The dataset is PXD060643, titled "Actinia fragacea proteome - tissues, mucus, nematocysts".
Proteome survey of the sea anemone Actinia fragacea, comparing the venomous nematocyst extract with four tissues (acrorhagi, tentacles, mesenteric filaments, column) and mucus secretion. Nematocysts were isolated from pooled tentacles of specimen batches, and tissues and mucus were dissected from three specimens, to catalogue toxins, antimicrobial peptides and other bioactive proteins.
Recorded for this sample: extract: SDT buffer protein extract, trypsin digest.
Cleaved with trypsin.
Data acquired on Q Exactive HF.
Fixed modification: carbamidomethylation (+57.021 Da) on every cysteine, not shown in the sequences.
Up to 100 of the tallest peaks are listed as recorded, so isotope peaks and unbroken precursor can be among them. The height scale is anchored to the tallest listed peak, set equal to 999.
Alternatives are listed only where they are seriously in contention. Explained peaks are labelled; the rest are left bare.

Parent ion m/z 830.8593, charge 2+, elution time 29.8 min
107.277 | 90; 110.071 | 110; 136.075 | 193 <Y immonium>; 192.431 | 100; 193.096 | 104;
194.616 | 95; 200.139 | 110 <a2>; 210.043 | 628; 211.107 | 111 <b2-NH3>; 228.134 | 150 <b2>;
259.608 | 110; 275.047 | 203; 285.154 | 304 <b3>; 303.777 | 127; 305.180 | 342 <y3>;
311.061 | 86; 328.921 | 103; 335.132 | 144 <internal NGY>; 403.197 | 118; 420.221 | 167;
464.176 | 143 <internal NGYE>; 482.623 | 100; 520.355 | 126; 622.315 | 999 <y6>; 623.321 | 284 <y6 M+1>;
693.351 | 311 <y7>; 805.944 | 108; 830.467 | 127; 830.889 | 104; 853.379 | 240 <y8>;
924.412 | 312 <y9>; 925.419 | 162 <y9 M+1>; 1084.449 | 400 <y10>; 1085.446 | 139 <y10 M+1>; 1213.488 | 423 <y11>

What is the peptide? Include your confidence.
* INGYECACAPGYTGK (confidence 0.99)

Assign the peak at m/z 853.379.
m/z 853.379 represents y8, namely the last 8 residues (CAPGYTGK), charge 1+.

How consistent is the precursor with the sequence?
The theoretical value, m/z 830.8583, yields a relative error of +1.2 ppm.

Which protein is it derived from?
Fibropellin-1-like (LOC116291536, A0A6P8HDS9, Actinia tenebrosa), residues 57 to 71.

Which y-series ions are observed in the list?
y3, y6, y7, y8, y9, y10 and y11.